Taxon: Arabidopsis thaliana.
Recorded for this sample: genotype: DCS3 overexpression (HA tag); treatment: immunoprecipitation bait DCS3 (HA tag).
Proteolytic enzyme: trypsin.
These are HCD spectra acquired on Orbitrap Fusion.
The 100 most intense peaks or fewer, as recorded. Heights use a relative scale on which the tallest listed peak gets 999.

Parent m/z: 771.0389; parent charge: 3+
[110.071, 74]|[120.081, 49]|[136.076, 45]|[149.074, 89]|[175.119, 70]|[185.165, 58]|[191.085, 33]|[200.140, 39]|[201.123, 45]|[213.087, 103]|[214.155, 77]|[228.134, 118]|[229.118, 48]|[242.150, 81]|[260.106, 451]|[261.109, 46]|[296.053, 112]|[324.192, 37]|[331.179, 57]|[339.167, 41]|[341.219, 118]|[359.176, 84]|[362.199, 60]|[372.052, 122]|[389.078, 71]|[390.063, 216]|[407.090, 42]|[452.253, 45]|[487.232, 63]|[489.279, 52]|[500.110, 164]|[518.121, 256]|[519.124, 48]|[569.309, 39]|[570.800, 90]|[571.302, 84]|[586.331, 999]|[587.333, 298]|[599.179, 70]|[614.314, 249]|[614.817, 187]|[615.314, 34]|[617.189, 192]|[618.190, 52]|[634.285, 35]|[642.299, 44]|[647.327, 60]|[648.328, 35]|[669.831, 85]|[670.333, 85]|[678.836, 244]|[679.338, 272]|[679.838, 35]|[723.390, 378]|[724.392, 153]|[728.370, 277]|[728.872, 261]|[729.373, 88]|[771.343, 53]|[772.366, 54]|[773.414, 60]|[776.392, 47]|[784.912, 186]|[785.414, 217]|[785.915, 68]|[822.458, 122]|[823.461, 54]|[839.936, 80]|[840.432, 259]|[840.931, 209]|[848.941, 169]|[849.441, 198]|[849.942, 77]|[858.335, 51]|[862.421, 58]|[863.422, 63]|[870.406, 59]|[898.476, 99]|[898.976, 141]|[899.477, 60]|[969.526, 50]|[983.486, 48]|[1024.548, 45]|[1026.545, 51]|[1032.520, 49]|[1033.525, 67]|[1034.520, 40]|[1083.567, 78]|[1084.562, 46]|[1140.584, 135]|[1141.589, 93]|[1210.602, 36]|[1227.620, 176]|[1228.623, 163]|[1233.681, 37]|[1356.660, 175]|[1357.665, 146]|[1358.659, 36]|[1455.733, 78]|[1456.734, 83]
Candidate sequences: {"SMPELSDGYSIVGLSQGNMIGR": "strong, 90%"}
Modifications: none
Monoisotopic mass: 2310.0984 Da
Share of listed intensity explained: 4%
Bond coverage: 5 of 21
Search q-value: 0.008
Precursor neutral mass: 2310.095 Da
Ions assigned:
y1: 175.119
y8 isotope: 863.422
y6: 647.327
y8: 862.421
y10: 1032.520
y15^2+: 776.392
Y immonium: 136.076
y6 isotope: 648.328
a2: 191.085